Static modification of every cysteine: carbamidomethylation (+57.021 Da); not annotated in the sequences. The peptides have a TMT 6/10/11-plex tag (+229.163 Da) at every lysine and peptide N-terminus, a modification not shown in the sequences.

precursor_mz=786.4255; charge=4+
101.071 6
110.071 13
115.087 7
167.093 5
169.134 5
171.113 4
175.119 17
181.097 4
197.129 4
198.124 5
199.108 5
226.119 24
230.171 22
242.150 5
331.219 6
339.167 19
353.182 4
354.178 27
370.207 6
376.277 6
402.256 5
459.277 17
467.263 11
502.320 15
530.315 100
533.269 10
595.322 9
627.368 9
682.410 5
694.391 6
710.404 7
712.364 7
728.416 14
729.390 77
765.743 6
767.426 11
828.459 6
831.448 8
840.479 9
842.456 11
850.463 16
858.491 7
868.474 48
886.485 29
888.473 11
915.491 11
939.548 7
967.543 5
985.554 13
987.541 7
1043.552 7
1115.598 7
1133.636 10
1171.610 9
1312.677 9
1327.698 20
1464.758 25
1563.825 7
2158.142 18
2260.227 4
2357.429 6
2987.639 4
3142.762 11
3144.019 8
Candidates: {"TAGAPTGTVPQQLQVHGVQQSVPVTQER": "99%"}
Mods: only the fixed ones | Molecular formula: C132[13C]4H225N40[15N]O44 | Theoretical neutral mass: 3141.6734 Da | Precursor mass error: -0.1 ppm | Share of listed intensity explained: 78% | Backbone bonds with an ion: 18 of 27 | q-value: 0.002 | Order not shown by the fragments: G7-T8, P10-Q14, G17-V18, P23-V24, T25-E27
Fragment ions: {"y1+": 175.119, "y4+": 533.269, "y6+": 729.390, "y7+": 828.459, "y8+": 915.491, "y9+": 1043.552, "y10+": 1171.610, "y12+": 1327.698, "y13+": 1464.758, "y14+": 1563.825, "y19+": 2158.142, "b1+": 331.219, "b2+": 402.256, "b3+": 459.277, "b4+": 530.315, "b5+": 627.368, "b6+": 728.416, "b8+": 886.485, "b9+": 985.554, "y6-NH3+": 712.364, "b6-H2O+": 710.404, "b7-H2O+": 767.426, "b8-H2O+": 868.474, "b9-H2O+": 967.543, "a4+": 502.320, "a8+": 858.491, "internal-VP-CO": 169.134, "internal-PT-CO": 171.113, "internal-PT-H2O": 181.097, "internal-VP": 197.129, "internal-PQ-CO": 198.124, "internal-PT": 199.108, "internal-PQ": 226.119, "internal-QL": 242.150, "internal-PQQ": 354.178, "internal-QQL": 370.207, "internal-PQQL": 467.263, "internal-PQQLQ": 595.322, "internal-PQQLQV": 694.391, "Q immonium": 101.071, "H immonium": 110.071, "cleaved tag": 230.171}

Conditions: Organism of origin: Homo sapiens. Sample conditions: strain: iPSC line with NKX2-1 GFP and SFTPC tdTomato reporters; material: iPSC-derived alveolar epithelial type 2 cells; genotype: doxycycline-inducible KRAS G12D in AAVS1; extract: whole proteome; tmt mix: doxycycline vs vehicle. Protease: trypsin. Instrument = Q Exactive HF-X. Note that fragments of known charge are reported as if singly charged.